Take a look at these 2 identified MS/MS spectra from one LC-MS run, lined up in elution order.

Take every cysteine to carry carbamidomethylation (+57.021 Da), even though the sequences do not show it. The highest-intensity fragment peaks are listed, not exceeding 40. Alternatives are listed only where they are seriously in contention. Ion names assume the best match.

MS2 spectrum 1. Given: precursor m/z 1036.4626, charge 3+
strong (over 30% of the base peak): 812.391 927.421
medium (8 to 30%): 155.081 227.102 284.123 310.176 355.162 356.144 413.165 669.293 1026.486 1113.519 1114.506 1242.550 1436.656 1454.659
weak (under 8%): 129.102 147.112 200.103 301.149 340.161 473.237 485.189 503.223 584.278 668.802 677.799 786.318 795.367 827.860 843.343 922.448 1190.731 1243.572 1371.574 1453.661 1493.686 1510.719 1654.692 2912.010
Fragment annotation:
129.102  y1-H2O
147.112  y1
155.081  int(GP)
200.103  b2
227.102  int(PE)
284.123  b3-NH3
301.149  b3
310.176  y2
340.161  int(HTT)
355.162  b4-NH3
356.144  int(PEE)
413.165  int(GPEE)
473.237  y3
485.189  int(PEEE)
503.223  int(PNQY)
584.278  y4-NH3
668.802  b14-H2O++
669.293  b14-NH3++
677.799  b14++
795.367  y6-NH3
812.391  y6
827.860  y14++
927.421  y7
1026.486  y8
1113.519  y9
1242.550  y10
1453.661  b15
1454.659  y27++
Putative IDs:
  QATAAATNHTTDNGVGPEEESVDPNQYYK, 0.90
Monoisotopic mass: 3106.3752 Da | Matched intensity: 82% | Order taken from the database: Q1-A2, A4-G14, G16-E19, P24-Q26

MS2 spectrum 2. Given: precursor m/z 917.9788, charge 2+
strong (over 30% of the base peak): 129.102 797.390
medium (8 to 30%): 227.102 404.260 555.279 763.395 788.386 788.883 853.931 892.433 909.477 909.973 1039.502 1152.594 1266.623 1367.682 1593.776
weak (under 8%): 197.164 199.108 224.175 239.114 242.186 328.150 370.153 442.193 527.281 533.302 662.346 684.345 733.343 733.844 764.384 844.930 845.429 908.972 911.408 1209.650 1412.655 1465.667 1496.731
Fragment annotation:
129.102  y1-H2O
199.108  int(PE-CO)
224.175  b2-H2O
227.102  int(PE)
242.186  b2
328.150  int(PET)
404.260  y3
442.193  int(PETN)
533.302  y4
555.279  int(PETNL)
662.346  y5
684.345  y11++
763.395  y6
788.386  y13-H2O++
788.883  y13-NH3++
797.390  y13++
844.930  b14++
845.429  y14-NH3++
853.931  y14++
892.433  y7
908.972  p-H2O++
909.477  p-NH3++
909.973  p-NH3++ 13C
1039.502  y8
1152.594  y9
1266.623  y10
1367.682  y11
1496.731  y12
1593.776  y13
Putative IDs:
  KLPETNLFETEETRK, 0.99
Monoisotopic mass: 1833.9472 Da | Matched intensity: 88% | Order taken from the database: T13-R14

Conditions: The analysed material came from Homo sapiens. Which fragmentation method? HCD.